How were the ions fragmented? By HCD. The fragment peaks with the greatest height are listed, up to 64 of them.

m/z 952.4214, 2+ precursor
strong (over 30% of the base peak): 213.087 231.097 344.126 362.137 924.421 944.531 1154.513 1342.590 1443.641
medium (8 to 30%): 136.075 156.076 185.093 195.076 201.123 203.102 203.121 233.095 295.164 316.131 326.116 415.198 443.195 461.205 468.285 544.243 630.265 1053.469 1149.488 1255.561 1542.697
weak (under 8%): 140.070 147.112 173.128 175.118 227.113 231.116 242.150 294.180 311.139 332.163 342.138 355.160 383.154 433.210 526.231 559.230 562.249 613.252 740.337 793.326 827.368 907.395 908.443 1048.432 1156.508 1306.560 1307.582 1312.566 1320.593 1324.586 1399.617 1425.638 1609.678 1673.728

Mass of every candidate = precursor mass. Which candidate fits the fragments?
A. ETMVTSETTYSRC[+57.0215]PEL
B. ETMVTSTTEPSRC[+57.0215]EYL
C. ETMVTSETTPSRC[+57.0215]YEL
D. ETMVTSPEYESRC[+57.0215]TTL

B. Tally of matched b and y ions: 10 for A, 17 for B, 13 for C and 9 for D.

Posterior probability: 99%
Fragment assignments: 136.075 is imm Y, 173.128 is VT-CO internal, 185.093 is PS internal, 201.123 is VT internal, 203.102 is a2, 203.121 is MV-CO internal, 213.087 is b2-H2O, 231.097 is b2, 231.116 is MV internal, 233.095 is TM internal, 295.164 is y2, 332.163 is TMV internal, 344.126 is b3-H2O, 362.137 is b3, 433.210 is a4, 443.195 is b4-H2O, 461.205 is b4, 544.243 is b5-H2O, 562.249 is b5, 630.265 is PSRC[+57.0215]E internal, 740.337 is y5, 793.326 is PSRC[+57.0215]EY internal, 827.368 is y6, 907.395 is y7-NH3, 924.421 is y7, 1053.469 is y8, 1154.513 is y9, 1255.561 is y10, 1320.593 is b12, 1324.586 is y11-H2O, 1342.590 is y11, 1425.638 is y12-H2O, 1443.641 is y12, 1542.697 is y13, 1609.678 is b14, 1673.728 is y14